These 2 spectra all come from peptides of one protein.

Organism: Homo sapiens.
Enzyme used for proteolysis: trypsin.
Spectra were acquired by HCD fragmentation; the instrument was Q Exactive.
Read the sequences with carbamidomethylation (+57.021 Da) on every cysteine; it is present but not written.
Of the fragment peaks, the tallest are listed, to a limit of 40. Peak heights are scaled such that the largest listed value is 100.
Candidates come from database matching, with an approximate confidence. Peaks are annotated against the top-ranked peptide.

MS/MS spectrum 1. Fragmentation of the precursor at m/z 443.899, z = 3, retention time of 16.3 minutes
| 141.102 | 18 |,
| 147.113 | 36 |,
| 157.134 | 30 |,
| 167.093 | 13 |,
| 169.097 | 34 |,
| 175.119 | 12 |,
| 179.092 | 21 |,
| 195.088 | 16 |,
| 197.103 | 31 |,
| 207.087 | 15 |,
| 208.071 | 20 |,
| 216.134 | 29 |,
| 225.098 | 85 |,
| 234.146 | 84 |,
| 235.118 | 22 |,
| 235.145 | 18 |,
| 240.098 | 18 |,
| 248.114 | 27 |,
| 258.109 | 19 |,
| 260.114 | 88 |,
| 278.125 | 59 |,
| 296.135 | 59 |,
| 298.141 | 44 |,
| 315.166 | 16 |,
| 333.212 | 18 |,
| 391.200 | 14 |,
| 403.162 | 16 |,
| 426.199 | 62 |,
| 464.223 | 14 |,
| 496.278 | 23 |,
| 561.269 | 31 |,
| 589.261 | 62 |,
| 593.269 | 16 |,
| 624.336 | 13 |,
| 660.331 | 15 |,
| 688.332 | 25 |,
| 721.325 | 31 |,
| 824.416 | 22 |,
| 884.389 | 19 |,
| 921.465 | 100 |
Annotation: 147.113 -> y1 +K; 234.146 -> y2 +S; 333.212 -> y3 +V; 496.278 -> y4 +Y; 624.336 -> y5 +Q; 824.416 -> y7 +AE; 921.465 -> y8 +P; 216.134 -> y2-H2O; 688.332 -> b7-H2O; 157.134 -> a2; 278.125 -> ASH-H2O internal; 296.135 -> ASH internal; 298.141 -> PAE internal; 391.200 -> QYV internal; 426.199 -> PAEQ internal; 589.261 -> PAEQY internal
First choice: IASHPAEQYVSK, probability 0.99

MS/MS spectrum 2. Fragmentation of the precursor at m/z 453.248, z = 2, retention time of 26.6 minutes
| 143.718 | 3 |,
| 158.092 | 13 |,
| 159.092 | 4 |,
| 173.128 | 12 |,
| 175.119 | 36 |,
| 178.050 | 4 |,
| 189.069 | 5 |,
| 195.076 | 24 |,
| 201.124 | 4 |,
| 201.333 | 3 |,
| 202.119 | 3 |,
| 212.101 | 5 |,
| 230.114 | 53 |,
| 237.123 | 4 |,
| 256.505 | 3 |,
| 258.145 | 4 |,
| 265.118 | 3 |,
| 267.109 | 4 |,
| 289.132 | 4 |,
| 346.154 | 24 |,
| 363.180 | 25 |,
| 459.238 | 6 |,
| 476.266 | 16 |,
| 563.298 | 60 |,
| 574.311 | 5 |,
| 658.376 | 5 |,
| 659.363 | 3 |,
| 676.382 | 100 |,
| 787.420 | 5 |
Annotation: 175.119 -> y1 +R; 363.180 -> y3 +GM; 476.266 -> y4 +I; 563.298 -> y5 +S; 676.382 -> y6 +L; 230.114 -> b2 +TQ; 158.092 -> y1-NH3; 289.132 -> y2-NH3; 346.154 -> y3-NH3; 459.238 -> y4-NH3; 658.376 -> y6-H2O; 787.420 -> y7-NH3; 212.101 -> b2-H2O; 202.119 -> a2; 173.128 -> LS-CO internal; 189.069 -> GM internal; 201.124 -> LS internal; 258.145 -> SIG internal
First choice: TQLSIGMR, probability 0.99

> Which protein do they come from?
Collagen alpha-6(VI) chain (COL6A6, A6NMZ7).